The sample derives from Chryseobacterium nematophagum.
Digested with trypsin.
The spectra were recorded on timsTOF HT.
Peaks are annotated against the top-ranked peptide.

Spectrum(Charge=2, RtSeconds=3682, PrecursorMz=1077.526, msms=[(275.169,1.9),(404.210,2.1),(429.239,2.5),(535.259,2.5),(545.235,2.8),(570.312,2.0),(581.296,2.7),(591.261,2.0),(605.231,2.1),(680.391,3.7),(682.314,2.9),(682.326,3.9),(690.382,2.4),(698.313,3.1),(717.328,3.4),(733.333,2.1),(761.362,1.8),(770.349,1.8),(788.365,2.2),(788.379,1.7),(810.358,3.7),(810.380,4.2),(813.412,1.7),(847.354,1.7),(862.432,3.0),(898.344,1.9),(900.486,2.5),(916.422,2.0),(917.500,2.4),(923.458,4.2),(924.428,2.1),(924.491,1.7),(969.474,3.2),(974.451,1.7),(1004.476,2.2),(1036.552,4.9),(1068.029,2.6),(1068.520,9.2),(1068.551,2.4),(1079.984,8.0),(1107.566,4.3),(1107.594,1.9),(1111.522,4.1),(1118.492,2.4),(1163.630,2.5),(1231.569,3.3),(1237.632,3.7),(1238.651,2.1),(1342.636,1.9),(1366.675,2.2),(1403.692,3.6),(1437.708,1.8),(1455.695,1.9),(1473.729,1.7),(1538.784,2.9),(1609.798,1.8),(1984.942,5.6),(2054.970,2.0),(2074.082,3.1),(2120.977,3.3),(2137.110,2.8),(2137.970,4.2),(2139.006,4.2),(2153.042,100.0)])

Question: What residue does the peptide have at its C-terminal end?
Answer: Residue: lysine (K).

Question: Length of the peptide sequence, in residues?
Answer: Its length is 20 residues.

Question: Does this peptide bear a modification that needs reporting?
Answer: Yes, namely deamidation on Q17.

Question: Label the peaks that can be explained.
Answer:
m/z 275.169: y(3) +AGK
m/z 404.210: y(4) +Q(deam)
m/z 535.259: y(5) +M
m/z 682.326: y(6) +F
m/z 810.380: y(7) +Q
m/z 923.458: y(8) +L
m/z 1036.552: y(9) +L
m/z 1107.594: y(10) +A
m/z 1238.651: y(11) +M
m/z 1366.675: y(12) +Q
m/z 1437.708: y(13) +A
m/z 1538.784: y(14) +T
m/z 1609.798: y(15) +A
m/z 2054.970: y(19)
m/z 545.235: b(5)
m/z 717.328: b(7) +AT
m/z 788.365: b(8) +A
m/z 916.422: b(9) +Q
m/z 1118.492: b(11) +MA
m/z 1231.569: b(12) +L
m/z 761.362: y(14)-NH3 2+
m/z 770.349: b(8)-H2O
m/z 1455.695: b(14)-NH3
m/z 1068.520: precursor-H2O 2+

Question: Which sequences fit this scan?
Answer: VAMQDATAQMALLQFMQ(deam)AGK (0.98)

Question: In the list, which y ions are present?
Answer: y3, y4, y5, y6, y7, y8, y9, y10, y11, y12, y13, y14, y15 and y19.

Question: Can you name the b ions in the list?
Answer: b5, b7, b8, b9, b11 and b12.

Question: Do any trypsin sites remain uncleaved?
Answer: Zero missed sites.

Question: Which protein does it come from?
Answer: Aconitate hydratase A (D1632_00970, A0A3M7LEP3), residues 64 to 83; number of other genes with the same peptide: 1.